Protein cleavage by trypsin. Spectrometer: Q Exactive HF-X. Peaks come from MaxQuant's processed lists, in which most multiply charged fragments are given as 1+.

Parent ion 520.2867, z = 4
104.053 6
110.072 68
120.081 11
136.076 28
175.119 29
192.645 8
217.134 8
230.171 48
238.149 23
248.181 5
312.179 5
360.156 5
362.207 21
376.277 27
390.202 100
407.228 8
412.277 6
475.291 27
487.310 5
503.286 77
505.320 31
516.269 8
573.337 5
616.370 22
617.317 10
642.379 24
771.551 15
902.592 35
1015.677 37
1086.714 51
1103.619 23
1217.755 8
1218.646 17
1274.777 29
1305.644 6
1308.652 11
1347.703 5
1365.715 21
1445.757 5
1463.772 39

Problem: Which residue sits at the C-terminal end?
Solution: R (arginine).

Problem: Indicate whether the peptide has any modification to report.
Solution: Affirmative: a TMT 6/10/11-plex tag on the N-terminus, carbamidomethylation on C1 and a TMT 6/10/11-plex tag on K7.

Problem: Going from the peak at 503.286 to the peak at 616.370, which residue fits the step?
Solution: Gap of 113.084 observed, consistent with residue mass 113.084 for leucine or isoleucine (L/I).

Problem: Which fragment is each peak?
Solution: y1 = 175.12; y2 = 312.18; y4 = 516.27; y5 = 617.32; y7 = 1103.62; y8 = 1218.65; y9 = 1365.72; b1 = 390.20; b2 = 503.29; b3 = 616.37; y9-H2O = 1347.70; a1 = 362.21; a2 = 475.29; PFD internal = 360.16; K(+229.16)E internal = 487.31; immonium H = 110.07; immonium F = 120.08; whole tag = 230.17

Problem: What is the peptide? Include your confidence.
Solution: (+229.16)-C(+57.02)ILPFDK(+229.16)ETGFHR (confidence 0.99)

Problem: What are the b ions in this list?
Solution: b1, b2 and b3.